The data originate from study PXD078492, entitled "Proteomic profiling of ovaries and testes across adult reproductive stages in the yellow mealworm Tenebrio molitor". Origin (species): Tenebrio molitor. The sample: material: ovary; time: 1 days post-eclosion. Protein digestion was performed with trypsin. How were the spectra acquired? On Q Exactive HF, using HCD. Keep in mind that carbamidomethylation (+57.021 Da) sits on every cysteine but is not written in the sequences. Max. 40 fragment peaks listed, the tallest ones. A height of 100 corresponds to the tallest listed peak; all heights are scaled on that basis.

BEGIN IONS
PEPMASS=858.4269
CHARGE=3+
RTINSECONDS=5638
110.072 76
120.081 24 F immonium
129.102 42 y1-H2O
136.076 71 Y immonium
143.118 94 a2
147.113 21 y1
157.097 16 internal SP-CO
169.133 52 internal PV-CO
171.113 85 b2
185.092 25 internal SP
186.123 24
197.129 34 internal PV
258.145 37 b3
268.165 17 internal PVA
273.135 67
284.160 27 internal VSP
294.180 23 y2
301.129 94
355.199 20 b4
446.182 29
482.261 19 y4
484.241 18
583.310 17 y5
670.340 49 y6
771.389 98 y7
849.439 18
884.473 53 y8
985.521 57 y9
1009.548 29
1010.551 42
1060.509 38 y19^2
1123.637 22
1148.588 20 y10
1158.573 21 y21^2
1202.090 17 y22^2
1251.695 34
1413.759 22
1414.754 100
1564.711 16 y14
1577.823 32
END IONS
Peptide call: AVSPVAELNKDGDEYTLTSTSTFK (prob. 99%)
Modifications: none; Intensity explained: 62%; Organism: Tenebrio molitor; Peptide ends: one end was not made by the enzyme; Order not shown by the fragments: A1-V2, A6-K10, D11-E14, S21-T22